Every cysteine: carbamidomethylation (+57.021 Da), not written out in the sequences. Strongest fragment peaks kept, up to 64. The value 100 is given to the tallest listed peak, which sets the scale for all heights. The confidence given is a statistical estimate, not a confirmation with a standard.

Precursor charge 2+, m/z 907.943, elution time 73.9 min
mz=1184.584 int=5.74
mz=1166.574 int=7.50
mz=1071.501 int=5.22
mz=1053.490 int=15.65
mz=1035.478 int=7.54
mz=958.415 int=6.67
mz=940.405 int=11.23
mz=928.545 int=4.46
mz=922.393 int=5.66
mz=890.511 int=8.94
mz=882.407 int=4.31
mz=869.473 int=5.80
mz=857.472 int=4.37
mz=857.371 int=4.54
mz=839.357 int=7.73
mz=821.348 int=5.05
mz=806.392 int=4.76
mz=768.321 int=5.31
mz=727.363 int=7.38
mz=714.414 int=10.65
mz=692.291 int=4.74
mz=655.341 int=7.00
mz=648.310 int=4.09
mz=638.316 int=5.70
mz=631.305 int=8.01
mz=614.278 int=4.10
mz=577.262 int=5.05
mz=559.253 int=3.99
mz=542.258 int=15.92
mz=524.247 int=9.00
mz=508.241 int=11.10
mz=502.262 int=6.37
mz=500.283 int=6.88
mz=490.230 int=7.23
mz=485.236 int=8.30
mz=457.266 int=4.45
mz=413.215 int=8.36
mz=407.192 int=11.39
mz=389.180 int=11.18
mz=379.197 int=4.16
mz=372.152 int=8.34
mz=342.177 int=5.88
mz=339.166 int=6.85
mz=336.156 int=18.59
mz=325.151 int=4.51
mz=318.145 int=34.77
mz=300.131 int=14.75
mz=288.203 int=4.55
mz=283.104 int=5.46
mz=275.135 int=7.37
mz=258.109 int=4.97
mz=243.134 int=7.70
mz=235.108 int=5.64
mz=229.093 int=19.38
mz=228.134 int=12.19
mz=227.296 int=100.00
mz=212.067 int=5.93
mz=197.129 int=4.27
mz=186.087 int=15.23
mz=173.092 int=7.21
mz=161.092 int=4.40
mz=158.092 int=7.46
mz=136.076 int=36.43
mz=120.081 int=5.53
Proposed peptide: ATYATSDFTLLELNNAA - 99%
Chemical formula: C80H123N19O29 | Intensity explained: 61% | Bonds covered: 12 of 16 | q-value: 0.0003 | Protein's organism: Achromobacter lyticus | Order taken from the database: A1-T2, S6-F8
Interpreted peaks:
- Imm-F, 120.08
- Imm-Y, 136.08
- internal-NA-CO, 158.09
- y2, 161.09
- b2, 173.09
- internal-NA, 186.09
- internal-LN, 228.13
- internal-NN, 229.09
- internal-YA, 235.11
- internal-LE, 243.13
- y3-NH3, 258.11
- y3, 275.14
- internal-NNA, 300.13
- b3-H2O, 318.15
- b3, 336.16
- internal-LNN, 342.18
- y4-NH3, 372.15
- a4, 379.20
- y4, 389.18
- b4, 407.19
- internal-LNNA, 413.22
- internal-TLLE, 457.27
- y5-NH3, 485.24
- b5-H2O, 490.23
- y5, 502.26
- b5, 508.24
- b6-H2O, 577.26
- y6-NH3, 614.28
- y6, 631.31
- b7-H2O, 692.29
- y7-NH3, 727.36
- b8-H2O, 839.36
- b8, 857.37
- y8, 857.47
- b9-H2O, 940.41
- b9, 958.42
- b10-H2O, 1053.49
- b10, 1071.50
- b11-H2O, 1166.57
- b11, 1184.58

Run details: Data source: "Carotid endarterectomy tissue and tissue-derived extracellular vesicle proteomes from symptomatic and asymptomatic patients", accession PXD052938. The material is from Homo sapiens. Protease: trypsin. Peptides were fragmented with HCD and the spectra were recorded on Orbitrap Exploris 480.